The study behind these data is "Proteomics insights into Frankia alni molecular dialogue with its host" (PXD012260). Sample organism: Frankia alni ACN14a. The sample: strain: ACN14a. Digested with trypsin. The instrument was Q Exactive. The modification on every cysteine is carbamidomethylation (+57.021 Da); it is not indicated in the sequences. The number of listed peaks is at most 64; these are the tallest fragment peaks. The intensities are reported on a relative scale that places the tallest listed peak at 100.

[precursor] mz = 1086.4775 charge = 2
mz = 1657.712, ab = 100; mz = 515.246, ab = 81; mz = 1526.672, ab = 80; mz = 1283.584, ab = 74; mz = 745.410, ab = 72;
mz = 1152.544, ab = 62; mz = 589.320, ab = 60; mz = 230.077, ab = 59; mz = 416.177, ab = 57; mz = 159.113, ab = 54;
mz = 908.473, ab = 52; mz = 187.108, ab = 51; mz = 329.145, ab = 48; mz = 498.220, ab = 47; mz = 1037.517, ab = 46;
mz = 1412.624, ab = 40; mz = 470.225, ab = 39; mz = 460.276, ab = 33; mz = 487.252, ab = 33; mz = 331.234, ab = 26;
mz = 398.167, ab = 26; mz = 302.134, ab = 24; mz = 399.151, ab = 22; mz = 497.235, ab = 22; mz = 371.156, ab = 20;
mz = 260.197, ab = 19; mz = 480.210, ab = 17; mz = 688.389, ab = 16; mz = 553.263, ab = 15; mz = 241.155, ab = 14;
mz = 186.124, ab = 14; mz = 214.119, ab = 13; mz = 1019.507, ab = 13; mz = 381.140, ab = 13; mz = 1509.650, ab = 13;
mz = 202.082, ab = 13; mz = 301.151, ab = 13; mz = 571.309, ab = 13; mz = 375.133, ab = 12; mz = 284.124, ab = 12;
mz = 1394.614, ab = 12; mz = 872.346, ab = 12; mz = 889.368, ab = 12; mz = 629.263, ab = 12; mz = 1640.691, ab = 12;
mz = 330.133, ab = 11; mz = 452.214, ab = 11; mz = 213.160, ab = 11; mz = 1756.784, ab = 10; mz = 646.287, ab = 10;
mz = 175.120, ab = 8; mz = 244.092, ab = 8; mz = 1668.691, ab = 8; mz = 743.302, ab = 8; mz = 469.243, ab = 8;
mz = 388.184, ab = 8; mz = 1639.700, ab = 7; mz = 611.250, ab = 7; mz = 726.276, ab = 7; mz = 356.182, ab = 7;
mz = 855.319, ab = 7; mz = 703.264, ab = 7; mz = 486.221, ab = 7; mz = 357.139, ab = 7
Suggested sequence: SVDNVMNEMDEYGVEEALK
Probability: 0.99
Runners-up: none found
Formula: C90H142N22O36S2
Error: +0.3 ppm
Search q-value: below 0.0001
Protein match: Electron transfer flavoprotein subunit beta (fixA, Q0RDG6)
Position in protein: 30-48
Order taken from the database: S1-V2, L18-K19
Peak labels:
mz = 1657.712, ab = 100, annotation = y14; mz = 515.246, ab = 81, annotation = b5; mz = 1526.672, ab = 80, annotation = y13; mz = 1283.584, ab = 74, annotation = y11; mz = 745.410, ab = 72, annotation = y7;
mz = 1152.544, ab = 62, annotation = y10; mz = 589.320, ab = 60, annotation = y5; mz = 230.077, ab = 59, annotation = int(DN); mz = 416.177, ab = 57, annotation = b4; mz = 159.113, ab = 54, annotation = a2;
mz = 908.473, ab = 52, annotation = y8; mz = 187.108, ab = 51, annotation = b2; mz = 329.145, ab = 48, annotation = int(VDN); mz = 498.220, ab = 47, annotation = b5-NH3; mz = 1037.517, ab = 46, annotation = y9;
mz = 1412.624, ab = 40, annotation = y12; mz = 470.225, ab = 39, annotation = ?; mz = 460.276, ab = 33, annotation = y4; mz = 487.252, ab = 33, annotation = a5; mz = 331.234, ab = 26, annotation = y3;
mz = 398.167, ab = 26, annotation = b4-H2O; mz = 302.134, ab = 24, annotation = b3; mz = 399.151, ab = 22, annotation = b4-NH3; mz = 497.235, ab = 22, annotation = b5-H2O; mz = 371.156, ab = 20, annotation = ?;
mz = 260.197, ab = 19, annotation = y2; mz = 480.210, ab = 17, annotation = ?; mz = 688.389, ab = 16, annotation = y6; mz = 553.263, ab = 15, annotation = ?; mz = 241.155, ab = 14, annotation = ?;
mz = 186.124, ab = 14, annotation = int(NV-CO); mz = 214.119, ab = 13, annotation = int(NV); mz = 1019.507, ab = 13, annotation = y9-H2O; mz = 381.140, ab = 13, annotation = ?; mz = 1509.650, ab = 13, annotation = y13-NH3;
mz = 202.082, ab = 13, annotation = int(DN-CO); mz = 301.151, ab = 13, annotation = ?; mz = 571.309, ab = 13, annotation = y5-H2O; mz = 375.133, ab = 12, annotation = int(MNE); mz = 284.124, ab = 12, annotation = b3-H2O;
mz = 1394.614, ab = 12, annotation = y12-H2O; mz = 872.346, ab = 12, annotation = b8-NH3; mz = 889.368, ab = 12, annotation = b8; mz = 629.263, ab = 12, annotation = b6-NH3; mz = 1640.691, ab = 12, annotation = y14-NH3;
mz = 330.133, ab = 11, annotation = ?; mz = 452.214, ab = 11, annotation = ?; mz = 213.160, ab = 11, annotation = ?; mz = 1756.784, ab = 10, annotation = y15; mz = 646.287, ab = 10, annotation = b6;
mz = 175.120, ab = 8, annotation = ?; mz = 244.092, ab = 8, annotation = int(NE); mz = 1668.691, ab = 8, annotation = ?; mz = 743.302, ab = 8, annotation = b7-NH3; mz = 469.243, ab = 8, annotation = ?;
mz = 388.184, ab = 8, annotation = a4; mz = 1639.700, ab = 7, annotation = y14-H2O; mz = 611.250, ab = 7, annotation = ?; mz = 726.276, ab = 7, annotation = ?; mz = 356.182, ab = 7, annotation = ?;
mz = 855.319, ab = 7, annotation = ?; mz = 703.264, ab = 7, annotation = ?; mz = 486.221, ab = 7, annotation = ?; mz = 357.139, ab = 7, annotation = ?